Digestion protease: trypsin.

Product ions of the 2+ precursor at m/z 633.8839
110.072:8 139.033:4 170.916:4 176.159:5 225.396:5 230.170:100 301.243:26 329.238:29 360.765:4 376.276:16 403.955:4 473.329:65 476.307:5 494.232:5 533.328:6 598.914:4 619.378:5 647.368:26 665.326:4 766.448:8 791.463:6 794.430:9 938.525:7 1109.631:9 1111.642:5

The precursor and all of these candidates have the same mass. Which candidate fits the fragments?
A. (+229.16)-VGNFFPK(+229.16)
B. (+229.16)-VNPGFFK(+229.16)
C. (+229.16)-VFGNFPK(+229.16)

Best fit: C

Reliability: very strong
Fragment ions:
230.170: tag ion
301.243: a1
329.238: b1
376.276: y1
473.329: y2
476.307: b2
533.328: b3
619.378: a4
647.368: b4
766.448: a5
791.463: y5
794.430: b5
938.525: y6